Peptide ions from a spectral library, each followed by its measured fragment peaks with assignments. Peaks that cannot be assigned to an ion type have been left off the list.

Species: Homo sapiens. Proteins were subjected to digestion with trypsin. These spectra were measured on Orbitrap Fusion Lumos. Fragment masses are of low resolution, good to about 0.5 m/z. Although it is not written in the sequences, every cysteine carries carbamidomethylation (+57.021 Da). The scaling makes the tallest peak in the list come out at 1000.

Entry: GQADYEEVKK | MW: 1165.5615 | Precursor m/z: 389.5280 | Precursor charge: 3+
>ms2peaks
[129.15, 1000] (y1-H2O or b3 2+)
[136.12, 905] (immonium Y)
[147.11, 483] (y1)
[169.10, 387] (b2-NH3)
[503.29, 334] (y4)
[632.35, 332] (y5)
[275.20, 327] (y2)
[186.15, 267] (b2)
[374.26, 220] (y3)
[795.36, 199] (y6)
[398.35, 194] (y6 2+)
[491.38, 184] (y8 2+)
[455.93, 164] (y7 2+)
[372.12, 164] (b4)
[633.33, 156] (y5 13C)
[910.43, 138] (y7)
Estimated probability: 99%